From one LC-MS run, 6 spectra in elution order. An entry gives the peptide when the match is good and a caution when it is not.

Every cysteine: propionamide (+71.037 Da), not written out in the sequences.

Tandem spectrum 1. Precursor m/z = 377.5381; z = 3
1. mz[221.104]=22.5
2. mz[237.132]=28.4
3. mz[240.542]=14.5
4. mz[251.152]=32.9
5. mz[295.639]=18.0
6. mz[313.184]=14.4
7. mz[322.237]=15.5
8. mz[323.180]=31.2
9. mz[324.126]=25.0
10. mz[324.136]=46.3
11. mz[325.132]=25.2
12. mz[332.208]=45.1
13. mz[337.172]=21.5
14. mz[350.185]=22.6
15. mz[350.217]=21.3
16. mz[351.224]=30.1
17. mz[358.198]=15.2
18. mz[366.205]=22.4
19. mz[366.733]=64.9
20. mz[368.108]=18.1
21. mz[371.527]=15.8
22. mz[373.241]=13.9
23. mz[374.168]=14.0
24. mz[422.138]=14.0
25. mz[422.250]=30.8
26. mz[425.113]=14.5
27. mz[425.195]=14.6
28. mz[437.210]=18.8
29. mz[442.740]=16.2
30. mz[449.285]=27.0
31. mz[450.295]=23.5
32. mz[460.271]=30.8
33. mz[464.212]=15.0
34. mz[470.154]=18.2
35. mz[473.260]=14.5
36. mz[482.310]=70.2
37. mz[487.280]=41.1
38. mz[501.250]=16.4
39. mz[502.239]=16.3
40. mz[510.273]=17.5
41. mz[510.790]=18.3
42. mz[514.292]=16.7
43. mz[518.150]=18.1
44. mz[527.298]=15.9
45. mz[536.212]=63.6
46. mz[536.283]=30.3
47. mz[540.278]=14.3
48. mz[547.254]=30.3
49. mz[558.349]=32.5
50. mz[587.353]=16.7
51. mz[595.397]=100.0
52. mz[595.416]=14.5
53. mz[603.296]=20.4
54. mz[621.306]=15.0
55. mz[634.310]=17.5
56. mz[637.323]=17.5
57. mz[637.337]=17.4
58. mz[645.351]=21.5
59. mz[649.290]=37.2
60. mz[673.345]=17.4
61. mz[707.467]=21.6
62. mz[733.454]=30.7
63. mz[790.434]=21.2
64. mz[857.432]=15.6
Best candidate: unidentified

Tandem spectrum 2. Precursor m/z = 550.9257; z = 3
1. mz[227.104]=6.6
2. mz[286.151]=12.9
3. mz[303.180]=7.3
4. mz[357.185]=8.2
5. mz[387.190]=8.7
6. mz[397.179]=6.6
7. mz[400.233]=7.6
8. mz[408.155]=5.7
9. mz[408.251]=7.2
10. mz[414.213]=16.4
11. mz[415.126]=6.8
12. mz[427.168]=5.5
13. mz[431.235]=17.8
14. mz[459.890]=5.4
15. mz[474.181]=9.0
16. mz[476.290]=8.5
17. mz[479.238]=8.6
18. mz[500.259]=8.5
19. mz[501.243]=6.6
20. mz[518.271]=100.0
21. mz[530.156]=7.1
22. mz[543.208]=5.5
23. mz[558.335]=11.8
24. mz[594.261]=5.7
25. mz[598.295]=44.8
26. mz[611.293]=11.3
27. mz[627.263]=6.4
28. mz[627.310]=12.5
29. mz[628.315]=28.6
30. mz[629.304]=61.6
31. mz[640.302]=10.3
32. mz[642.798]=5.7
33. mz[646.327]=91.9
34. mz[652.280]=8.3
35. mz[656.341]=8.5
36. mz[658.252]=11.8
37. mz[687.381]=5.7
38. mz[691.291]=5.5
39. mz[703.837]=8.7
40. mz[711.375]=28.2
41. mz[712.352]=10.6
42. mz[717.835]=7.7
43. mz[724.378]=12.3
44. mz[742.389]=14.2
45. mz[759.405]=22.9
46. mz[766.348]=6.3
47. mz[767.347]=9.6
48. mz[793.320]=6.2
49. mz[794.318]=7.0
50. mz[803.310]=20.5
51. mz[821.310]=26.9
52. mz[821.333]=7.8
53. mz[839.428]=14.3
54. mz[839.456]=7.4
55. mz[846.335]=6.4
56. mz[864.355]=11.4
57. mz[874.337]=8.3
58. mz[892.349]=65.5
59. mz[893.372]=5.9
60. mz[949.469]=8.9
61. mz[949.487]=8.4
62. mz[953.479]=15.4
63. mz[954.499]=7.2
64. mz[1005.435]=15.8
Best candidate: EECD[Dehydrated]KYALQSQQR
Confidence in the match: low, 45%
Next best: EE[Dehydrated]CDKYALQSQQR - very low, 20%; E[Dehydrated]ECDKYALQSQQR - very low, 20%
Too few site-determining ions to place the modification firmly.
Ions assigned for the leading candidate:
1. mz[227.104]=6.6 <?>
2. mz[286.151]=12.9 <y2-NH3>
3. mz[303.180]=7.3 <y2>
4. mz[357.185]=8.2 <?>
5. mz[387.190]=8.7 <?>
6. mz[397.179]=6.6 <?>
7. mz[400.233]=7.6 <?>
8. mz[408.155]=5.7 <?>
9. mz[408.251]=7.2 <?>
10. mz[414.213]=16.4 <y3-NH3>
11. mz[415.126]=6.8 <b3-H2O>
12. mz[427.168]=5.5 <?>
13. mz[431.235]=17.8 <y3>
14. mz[459.890]=5.4 <?>
15. mz[474.181]=9.0 <?>
16. mz[476.290]=8.5 <int. KYAL>
17. mz[479.238]=8.6 <?>
18. mz[500.259]=8.5 <y4-H2O>
19. mz[501.243]=6.6 <y4-NH3>
20. mz[518.271]=100.0 <y4>
21. mz[530.156]=7.1 <b4>
22. mz[543.208]=5.5 <?>
23. mz[558.335]=11.8 <?>
24. mz[594.261]=5.7 <?>
25. mz[598.295]=44.8 <?>
26. mz[611.293]=11.3 <?>
27. mz[627.263]=6.4 <?>
28. mz[627.310]=12.5 <?>
29. mz[628.315]=28.6 <y5-H2O>
30. mz[629.304]=61.6 <y5-NH3>
31. mz[640.302]=10.3 <?>
32. mz[642.798]=5.7 <?>
33. mz[646.327]=91.9 <y5>
34. mz[652.280]=8.3 <?>
35. mz[656.341]=8.5 <?>
36. mz[658.252]=11.8 <b5>
37. mz[687.381]=5.7 <?>
38. mz[691.291]=5.5 <?>
39. mz[703.837]=8.7 <?>
40. mz[711.375]=28.2 <?>
41. mz[712.352]=10.6 <?>
42. mz[717.835]=7.7 <?>
43. mz[724.378]=12.3 <?>
44. mz[742.389]=14.2 <y6-NH3>
45. mz[759.405]=22.9 <y6>
46. mz[766.348]=6.3 <?>
47. mz[767.347]=9.6 <?>
48. mz[793.320]=6.2 <a6>
49. mz[794.318]=7.0 <?>
50. mz[803.310]=20.5 <b6-H2O>
51. mz[821.310]=26.9 <b6>
52. mz[821.333]=7.8 <?>
53. mz[839.428]=14.3 <?>
54. mz[839.456]=7.4 <?>
55. mz[846.335]=6.4 <?>
56. mz[864.355]=11.4 <a7>
57. mz[874.337]=8.3 <b7-H2O>
58. mz[892.349]=65.5 <b7>
59. mz[893.372]=5.9 <?>
60. mz[949.469]=8.9 <?>
61. mz[949.487]=8.4 <?>
62. mz[953.479]=15.4 <?>
63. mz[954.499]=7.2 <?>
64. mz[1005.435]=15.8 <b8>

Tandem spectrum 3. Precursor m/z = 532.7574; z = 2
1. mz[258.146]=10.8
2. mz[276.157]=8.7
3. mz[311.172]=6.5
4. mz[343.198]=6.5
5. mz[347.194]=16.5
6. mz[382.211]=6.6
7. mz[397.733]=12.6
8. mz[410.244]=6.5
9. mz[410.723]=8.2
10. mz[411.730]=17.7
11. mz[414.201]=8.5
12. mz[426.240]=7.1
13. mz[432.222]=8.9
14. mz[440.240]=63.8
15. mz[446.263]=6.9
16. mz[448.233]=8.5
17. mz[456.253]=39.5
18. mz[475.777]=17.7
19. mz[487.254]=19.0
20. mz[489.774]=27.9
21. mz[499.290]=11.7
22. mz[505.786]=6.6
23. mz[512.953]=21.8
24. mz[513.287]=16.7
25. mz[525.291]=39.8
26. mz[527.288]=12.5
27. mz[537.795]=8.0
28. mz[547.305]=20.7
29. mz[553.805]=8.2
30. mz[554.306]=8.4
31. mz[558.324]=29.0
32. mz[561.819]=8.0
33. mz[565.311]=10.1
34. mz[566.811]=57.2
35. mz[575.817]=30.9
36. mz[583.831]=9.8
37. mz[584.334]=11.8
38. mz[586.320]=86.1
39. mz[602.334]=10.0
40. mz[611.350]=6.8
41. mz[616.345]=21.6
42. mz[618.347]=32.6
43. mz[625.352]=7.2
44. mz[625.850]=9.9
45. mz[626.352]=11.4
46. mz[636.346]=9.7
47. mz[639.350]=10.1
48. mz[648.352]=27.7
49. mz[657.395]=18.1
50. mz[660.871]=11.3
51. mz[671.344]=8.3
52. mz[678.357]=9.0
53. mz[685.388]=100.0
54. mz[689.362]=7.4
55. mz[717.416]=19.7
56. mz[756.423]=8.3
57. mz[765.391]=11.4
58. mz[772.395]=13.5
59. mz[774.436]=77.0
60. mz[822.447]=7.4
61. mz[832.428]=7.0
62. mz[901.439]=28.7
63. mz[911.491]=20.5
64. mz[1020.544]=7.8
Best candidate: YET[Dehydrated]SGIGEAR
Confidence in the match: very low, 30%
Next best: YETS[Dehydrated]GIGEAR - very low, 5%; none of these - moderate, 65%
Too few site-determining ions to place the modification firmly.
Ions assigned for the leading candidate:
1. mz[258.146]=10.8 <?>
2. mz[276.157]=8.7 <?>
3. mz[311.172]=6.5 <?>
4. mz[343.198]=6.5 <?>
5. mz[347.194]=16.5 <?>
6. mz[382.211]=6.6 <?>
7. mz[397.733]=12.6 <?>
8. mz[410.244]=6.5 <?>
9. mz[410.723]=8.2 <?>
10. mz[411.730]=17.7 <?>
11. mz[414.201]=8.5 <?>
12. mz[426.240]=7.1 <?>
13. mz[432.222]=8.9 <y4>
14. mz[440.240]=63.8 <?>
15. mz[446.263]=6.9 <?>
16. mz[448.233]=8.5 <?>
17. mz[456.253]=39.5 <?>
18. mz[475.777]=17.7 <?>
19. mz[487.254]=19.0 <?>
20. mz[489.774]=27.9 <?>
21. mz[499.290]=11.7 <?>
22. mz[505.786]=6.6 <?>
23. mz[512.953]=21.8 <?>
24. mz[513.287]=16.7 <?>
25. mz[525.291]=39.8 <?>
26. mz[527.288]=12.5 <y5-H2O>
27. mz[537.795]=8.0 <?>
28. mz[547.305]=20.7 <?>
29. mz[553.805]=8.2 <?>
30. mz[554.306]=8.4 <?>
31. mz[558.324]=29.0 <?>
32. mz[561.819]=8.0 <?>
33. mz[565.311]=10.1 <?>
34. mz[566.811]=57.2 <?>
35. mz[575.817]=30.9 <?>
36. mz[583.831]=9.8 <?>
37. mz[584.334]=11.8 <?>
38. mz[586.320]=86.1 <?>
39. mz[602.334]=10.0 <y6>
40. mz[611.350]=6.8 <?>
41. mz[616.345]=21.6 <?>
42. mz[618.347]=32.6 <?>
43. mz[625.352]=7.2 <?>
44. mz[625.850]=9.9 <?>
45. mz[626.352]=11.4 <?>
46. mz[636.346]=9.7 <?>
47. mz[639.350]=10.1 <?>
48. mz[648.352]=27.7 <?>
49. mz[657.395]=18.1 <?>
50. mz[660.871]=11.3 <?>
51. mz[671.344]=8.3 <y7-H2O>
52. mz[678.357]=9.0 <?>
53. mz[685.388]=100.0 <?>
54. mz[689.362]=7.4 <y7>
55. mz[717.416]=19.7 <?>
56. mz[756.423]=8.3 <?>
57. mz[765.391]=11.4 <?>
58. mz[772.395]=13.5 <y8>
59. mz[774.436]=77.0 <?>
60. mz[822.447]=7.4 <?>
61. mz[832.428]=7.0 <?>
62. mz[901.439]=28.7 <y9>
63. mz[911.491]=20.5 <?>
64. mz[1020.544]=7.8 <?>

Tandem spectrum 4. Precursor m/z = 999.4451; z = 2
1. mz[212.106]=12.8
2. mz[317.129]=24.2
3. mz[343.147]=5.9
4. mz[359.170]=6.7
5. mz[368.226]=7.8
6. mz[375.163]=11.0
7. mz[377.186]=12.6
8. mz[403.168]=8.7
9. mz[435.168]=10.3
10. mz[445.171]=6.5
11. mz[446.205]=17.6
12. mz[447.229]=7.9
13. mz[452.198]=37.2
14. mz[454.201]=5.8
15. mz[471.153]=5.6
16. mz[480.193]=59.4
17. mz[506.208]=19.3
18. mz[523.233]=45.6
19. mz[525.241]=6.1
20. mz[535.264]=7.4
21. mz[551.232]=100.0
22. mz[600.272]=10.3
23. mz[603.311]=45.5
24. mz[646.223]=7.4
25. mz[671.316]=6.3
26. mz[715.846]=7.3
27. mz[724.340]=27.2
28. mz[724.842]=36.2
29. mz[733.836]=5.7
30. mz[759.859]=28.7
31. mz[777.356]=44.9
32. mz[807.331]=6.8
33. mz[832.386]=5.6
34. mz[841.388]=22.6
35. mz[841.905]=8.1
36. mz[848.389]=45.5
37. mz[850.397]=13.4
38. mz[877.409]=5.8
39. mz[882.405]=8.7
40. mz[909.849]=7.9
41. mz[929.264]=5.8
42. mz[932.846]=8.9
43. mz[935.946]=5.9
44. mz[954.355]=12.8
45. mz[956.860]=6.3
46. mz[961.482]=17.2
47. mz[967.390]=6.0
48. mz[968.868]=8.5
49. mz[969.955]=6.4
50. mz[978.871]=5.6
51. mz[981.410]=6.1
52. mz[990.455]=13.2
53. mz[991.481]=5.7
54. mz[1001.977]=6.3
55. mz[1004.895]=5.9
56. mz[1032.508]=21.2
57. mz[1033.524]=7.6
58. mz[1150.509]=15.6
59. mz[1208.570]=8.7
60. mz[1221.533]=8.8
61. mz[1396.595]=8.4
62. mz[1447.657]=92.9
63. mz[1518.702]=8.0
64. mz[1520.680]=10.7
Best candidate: ACAYAPSGCAIACGGLDNK
Confidence in the match: high, 90%
Ions assigned:
1. mz[212.106]=12.8 <?>
2. mz[317.129]=24.2 <b3>
3. mz[343.147]=5.9 <?>
4. mz[359.170]=6.7 <?>
5. mz[368.226]=7.8 <?>
6. mz[375.163]=11.0 <?>
7. mz[377.186]=12.6 <?>
8. mz[403.168]=8.7 <?>
9. mz[435.168]=10.3 <?>
10. mz[445.171]=6.5 <?>
11. mz[446.205]=17.6 <?>
12. mz[447.229]=7.9 <?>
13. mz[452.198]=37.2 <a4>
14. mz[454.201]=5.8 <?>
15. mz[471.153]=5.6 <?>
16. mz[480.193]=59.4 <b4>
17. mz[506.208]=19.3 <?>
18. mz[523.233]=45.6 <a5>
19. mz[525.241]=6.1 <?>
20. mz[535.264]=7.4 <?>
21. mz[551.232]=100.0 <b5>
22. mz[600.272]=10.3 <?>
23. mz[603.311]=45.5 <y6>
24. mz[646.223]=7.4 <?>
25. mz[671.316]=6.3 <?>
26. mz[715.846]=7.3 <?>
27. mz[724.340]=27.2 <y14++>
28. mz[724.842]=36.2 <y14++ M+1>
29. mz[733.836]=5.7 <?>
30. mz[759.859]=28.7 <y15++>
31. mz[777.356]=44.9 <y7>
32. mz[807.331]=6.8 <?>
33. mz[832.386]=5.6 <y16-H2O++>
34. mz[841.388]=22.6 <y16++>
35. mz[841.905]=8.1 <?>
36. mz[848.389]=45.5 <y8>
37. mz[850.397]=13.4 <?>
38. mz[877.409]=5.8 <?>
39. mz[882.405]=8.7 <?>
40. mz[909.849]=7.9 <?>
41. mz[929.264]=5.8 <?>
42. mz[932.846]=8.9 <?>
43. mz[935.946]=5.9 <?>
44. mz[954.355]=12.8 <?>
45. mz[956.860]=6.3 <?>
46. mz[961.482]=17.2 <y9>
47. mz[967.390]=6.0 <?>
48. mz[968.868]=8.5 <?>
49. mz[969.955]=6.4 <?>
50. mz[978.871]=5.6 <?>
51. mz[981.410]=6.1 <?>
52. mz[990.455]=13.2 <parent-H2O++>
53. mz[991.481]=5.7 <?>
54. mz[1001.977]=6.3 <?>
55. mz[1004.895]=5.9 <?>
56. mz[1032.508]=21.2 <y10>
57. mz[1033.524]=7.6 <?>
58. mz[1150.509]=15.6 <b11>
59. mz[1208.570]=8.7 <?>
60. mz[1221.533]=8.8 <b12>
61. mz[1396.595]=8.4 <?>
62. mz[1447.657]=92.9 <y14>
63. mz[1518.702]=8.0 <y15>
64. mz[1520.680]=10.7 <?>

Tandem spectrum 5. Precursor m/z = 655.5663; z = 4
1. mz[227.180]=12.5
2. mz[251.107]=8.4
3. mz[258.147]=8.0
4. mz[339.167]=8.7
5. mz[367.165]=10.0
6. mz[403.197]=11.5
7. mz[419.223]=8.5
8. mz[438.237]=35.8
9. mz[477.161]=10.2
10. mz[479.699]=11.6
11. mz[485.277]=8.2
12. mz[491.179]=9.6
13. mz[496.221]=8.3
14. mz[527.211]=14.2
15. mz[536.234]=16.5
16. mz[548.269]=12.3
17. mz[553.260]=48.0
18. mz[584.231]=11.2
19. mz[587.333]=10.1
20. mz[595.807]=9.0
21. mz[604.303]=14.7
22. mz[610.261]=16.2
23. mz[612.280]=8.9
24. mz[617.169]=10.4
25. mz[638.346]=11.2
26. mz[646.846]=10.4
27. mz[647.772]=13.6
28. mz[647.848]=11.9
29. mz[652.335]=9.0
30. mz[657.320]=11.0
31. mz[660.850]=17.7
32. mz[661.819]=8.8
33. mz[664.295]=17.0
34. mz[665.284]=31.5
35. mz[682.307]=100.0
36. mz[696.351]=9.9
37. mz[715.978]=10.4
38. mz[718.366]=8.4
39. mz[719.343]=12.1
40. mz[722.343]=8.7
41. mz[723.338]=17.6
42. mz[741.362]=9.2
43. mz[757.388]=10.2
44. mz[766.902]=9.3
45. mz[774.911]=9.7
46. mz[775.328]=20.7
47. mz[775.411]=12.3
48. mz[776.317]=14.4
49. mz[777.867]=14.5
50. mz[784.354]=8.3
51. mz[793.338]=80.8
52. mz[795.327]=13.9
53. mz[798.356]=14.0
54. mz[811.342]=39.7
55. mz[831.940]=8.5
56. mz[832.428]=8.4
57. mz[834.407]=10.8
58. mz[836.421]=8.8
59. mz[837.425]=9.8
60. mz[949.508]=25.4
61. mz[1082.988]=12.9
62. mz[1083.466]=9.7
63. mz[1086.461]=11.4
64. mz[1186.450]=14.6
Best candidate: unidentified

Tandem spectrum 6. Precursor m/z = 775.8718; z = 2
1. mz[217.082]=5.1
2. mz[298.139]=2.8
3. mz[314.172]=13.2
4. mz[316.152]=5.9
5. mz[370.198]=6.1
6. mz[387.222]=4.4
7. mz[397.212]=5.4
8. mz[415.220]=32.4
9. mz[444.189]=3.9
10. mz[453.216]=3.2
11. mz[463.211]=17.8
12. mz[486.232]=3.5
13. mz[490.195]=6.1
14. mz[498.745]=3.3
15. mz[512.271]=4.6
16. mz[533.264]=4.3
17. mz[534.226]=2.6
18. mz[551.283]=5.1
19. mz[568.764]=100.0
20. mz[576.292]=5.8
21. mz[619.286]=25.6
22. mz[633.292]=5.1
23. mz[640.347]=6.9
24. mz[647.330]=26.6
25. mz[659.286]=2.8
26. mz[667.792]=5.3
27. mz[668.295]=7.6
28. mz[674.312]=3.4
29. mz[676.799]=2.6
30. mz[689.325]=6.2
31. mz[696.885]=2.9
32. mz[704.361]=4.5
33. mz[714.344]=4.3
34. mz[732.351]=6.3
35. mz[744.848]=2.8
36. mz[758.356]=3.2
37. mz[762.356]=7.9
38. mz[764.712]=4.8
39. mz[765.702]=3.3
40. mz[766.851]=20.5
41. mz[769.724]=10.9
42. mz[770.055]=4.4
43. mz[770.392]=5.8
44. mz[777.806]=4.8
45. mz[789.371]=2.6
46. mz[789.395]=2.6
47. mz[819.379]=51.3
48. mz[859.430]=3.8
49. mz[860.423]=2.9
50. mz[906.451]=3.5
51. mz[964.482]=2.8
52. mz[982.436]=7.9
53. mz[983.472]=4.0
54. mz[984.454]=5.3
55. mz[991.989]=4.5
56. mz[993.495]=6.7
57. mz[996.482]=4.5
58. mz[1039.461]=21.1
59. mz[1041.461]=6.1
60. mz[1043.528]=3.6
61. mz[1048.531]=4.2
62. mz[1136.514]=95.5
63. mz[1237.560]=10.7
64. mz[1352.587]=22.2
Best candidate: VVDTPGYGDAINCR
Confidence in the match: very high, 99%
Ions assigned:
1. mz[217.082]=5.1 <int. DT>
2. mz[298.139]=2.8 <int. VDT-H2O>
3. mz[314.172]=13.2 <b3>
4. mz[316.152]=5.9 <int. VDT>
5. mz[370.198]=6.1 <?>
6. mz[387.222]=4.4 <a4>
7. mz[397.212]=5.4 <b4-H2O>
8. mz[415.220]=32.4 <b4>
9. mz[444.189]=3.9 <?>
10. mz[453.216]=3.2 <?>
11. mz[463.211]=17.8 <y3>
12. mz[486.232]=3.5 <?>
13. mz[490.195]=6.1 <int. PGYGD>
14. mz[498.745]=3.3 <?>
15. mz[512.271]=4.6 <b5>
16. mz[533.264]=4.3 <?>
17. mz[534.226]=2.6 <?>
18. mz[551.283]=5.1 <b6-H2O>
19. mz[568.764]=100.0 <y10++>
20. mz[576.292]=5.8 <y4>
21. mz[619.286]=25.6 <y11++>
22. mz[633.292]=5.1 <?>
23. mz[640.347]=6.9 <?>
24. mz[647.330]=26.6 <y5>
25. mz[659.286]=2.8 <?>
26. mz[667.792]=5.3 <y12-H2O++>
27. mz[668.295]=7.6 <y12-H2O++ M+1>
28. mz[674.312]=3.4 <?>
29. mz[676.799]=2.6 <y12++>
30. mz[689.325]=6.2 <?>
31. mz[696.885]=2.9 <?>
32. mz[704.361]=4.5 <a7>
33. mz[714.344]=4.3 <b7-H2O>
34. mz[732.351]=6.3 <b7>
35. mz[744.848]=2.8 <?>
36. mz[758.356]=3.2 <?>
37. mz[762.356]=7.9 <y6>
38. mz[764.712]=4.8 <?>
39. mz[765.702]=3.3 <?>
40. mz[766.851]=20.5 <parent-H2O++>
41. mz[769.724]=10.9 <?>
42. mz[770.055]=4.4 <?>
43. mz[770.392]=5.8 <?>
44. mz[777.806]=4.8 <?>
45. mz[789.371]=2.6 <b8>
46. mz[789.395]=2.6 <?>
47. mz[819.379]=51.3 <y7>
48. mz[859.430]=3.8 <?>
49. mz[860.423]=2.9 <?>
50. mz[906.451]=3.5 <?>
51. mz[964.482]=2.8 <?>
52. mz[982.436]=7.9 <y8>
53. mz[983.472]=4.0 <?>
54. mz[984.454]=5.3 <?>
55. mz[991.989]=4.5 <?>
56. mz[993.495]=6.7 <?>
57. mz[996.482]=4.5 <?>
58. mz[1039.461]=21.1 <y9>
59. mz[1041.461]=6.1 <?>
60. mz[1043.528]=3.6 <?>
61. mz[1048.531]=4.2 <?>
62. mz[1136.514]=95.5 <y10>
63. mz[1237.560]=10.7 <y11>
64. mz[1352.587]=22.2 <y12>

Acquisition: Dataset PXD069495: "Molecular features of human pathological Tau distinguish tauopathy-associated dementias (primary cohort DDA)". Sample origin: Homo sapiens. Peptides were produced with trypsin as the protease. Acquisition was done on timsTOF Pro.